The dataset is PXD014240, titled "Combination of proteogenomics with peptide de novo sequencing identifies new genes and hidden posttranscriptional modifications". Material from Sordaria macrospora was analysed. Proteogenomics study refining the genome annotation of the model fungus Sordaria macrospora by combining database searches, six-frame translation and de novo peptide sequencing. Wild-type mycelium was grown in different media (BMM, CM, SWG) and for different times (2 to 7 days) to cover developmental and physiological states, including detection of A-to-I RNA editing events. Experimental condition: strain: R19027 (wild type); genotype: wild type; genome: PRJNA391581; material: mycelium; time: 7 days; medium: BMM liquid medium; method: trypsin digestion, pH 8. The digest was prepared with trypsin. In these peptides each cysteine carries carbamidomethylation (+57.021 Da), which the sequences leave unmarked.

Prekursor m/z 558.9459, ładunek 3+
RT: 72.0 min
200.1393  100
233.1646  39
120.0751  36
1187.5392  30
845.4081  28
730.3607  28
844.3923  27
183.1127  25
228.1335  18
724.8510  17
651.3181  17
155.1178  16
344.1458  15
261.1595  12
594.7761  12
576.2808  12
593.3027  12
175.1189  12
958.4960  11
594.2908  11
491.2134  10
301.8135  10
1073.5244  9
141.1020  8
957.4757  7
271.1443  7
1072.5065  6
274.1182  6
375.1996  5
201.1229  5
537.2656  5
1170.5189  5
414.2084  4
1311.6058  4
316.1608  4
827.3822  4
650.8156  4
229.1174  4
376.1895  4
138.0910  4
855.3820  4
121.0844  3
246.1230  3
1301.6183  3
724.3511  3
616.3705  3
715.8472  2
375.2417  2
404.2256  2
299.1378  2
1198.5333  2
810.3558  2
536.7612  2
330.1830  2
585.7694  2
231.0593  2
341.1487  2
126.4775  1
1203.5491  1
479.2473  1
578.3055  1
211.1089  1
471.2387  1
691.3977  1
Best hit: NLFLDDINHW(+31.99)SLR, 0.90
Theoretical neutral mass: 1673.8162 Da; Cleavages seen: 8 of 12; Protein match: DUF7907 domain-containing protein (SMACR_09233, A0A8S8ZDT7); Location: 53-65; Taxon: Sordaria macrospora; Observed mass: 1673.816 Da; Order not shown by the fragments: N1-L2, I7-N8, W10-L12
Assigned peaks: 175.1189 [y1]; 183.1127 [int SL-H2O]; 200.1393 [a2]; 201.1229 [int SL]; 211.1089 [b2-NH3]; 228.1335 [b2]; 229.1174 [int LD]; 231.0593 [int DD]; 233.1646 [int LF-CO]; 261.1595 [int LF]; 344.1458 [int LDD]; 375.1996 [b3]; 479.2473 [y7++]; 491.2134 [int FLDD]; 536.7612 [y8++]; 576.2808 [y4-NH3]; 593.3027 [y4]; 650.8156 [y10++]; 724.3511 [y11++]; 730.3607 [y5]; 827.3822 [y6-NH3]; 957.4757 [y7]; 1072.5065 [y8]; 1170.5189 [y9-NH3]; 1187.5392 [y9]